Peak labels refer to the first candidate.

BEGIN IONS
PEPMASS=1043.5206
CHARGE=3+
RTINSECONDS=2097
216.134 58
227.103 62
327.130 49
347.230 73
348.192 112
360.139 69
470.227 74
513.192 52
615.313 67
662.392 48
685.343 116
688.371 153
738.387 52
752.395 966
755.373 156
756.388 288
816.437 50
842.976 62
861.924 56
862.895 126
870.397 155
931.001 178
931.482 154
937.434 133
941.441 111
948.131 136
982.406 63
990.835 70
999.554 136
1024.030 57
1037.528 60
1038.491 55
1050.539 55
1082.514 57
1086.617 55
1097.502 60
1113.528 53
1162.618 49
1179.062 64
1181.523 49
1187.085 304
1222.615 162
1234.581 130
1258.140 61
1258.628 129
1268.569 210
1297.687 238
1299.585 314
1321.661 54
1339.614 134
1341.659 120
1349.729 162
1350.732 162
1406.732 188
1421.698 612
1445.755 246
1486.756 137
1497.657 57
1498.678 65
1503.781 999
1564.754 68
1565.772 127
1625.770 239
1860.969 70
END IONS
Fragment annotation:
347.230  y3
662.392  y6
1162.618  y11
1406.732  y13
1503.781  y14
752.395  y14^2
816.437  y15^2
1860.969  y18
931.001  y18^2
1024.030  y20^2
1187.085  y23^2
1222.615  y24^2
1258.140  y25^2
1421.698  y28^2
948.131  y28^3
990.835  y29^3
685.343  b7
756.388  b8
1082.514  b11
1268.569  b13
1497.657  b16
1625.770  b17
861.924  b18^2
1486.756  y14-17
738.387  b8-18
1037.528  parent-18^3
216.134  internal SK
227.103  internal PE
327.130  internal PND
348.192  internal FLS
470.227  internal PETAA
513.192  internal PNDAN[Deamidated]
Best match: ASKPETAAPNDAN[Deamidated]GTAKPPFLSGENPFATVK (highly likely)
PTMs: deamidation on N13; Formula: C138H214N36O47; Calculated monoisotopic mass: 3127.5462 Da; Protein: BAR/IMD domain-containing adapter protein 2-like 1 (BAIAP2L1, Q9UHR4); Protein positions: 466-496; Neutral mass: 3127.540 Da; Order not fixed by the main ion series: A1-S2, P4-T6, P9-D11, A12-N13, G14-A16, P19-F20, L21-N25, P26-A28, T29-K31

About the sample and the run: Sample species: Homo sapiens. Recorded for this sample: run type: fraction series; strain: MHCC97H; material: cells; health: hepatocellular carcinoma; method: Q Exactive, data-dependent LC-MS/MS; fraction: fraction 9. Spectra were acquired by HCD fragmentation.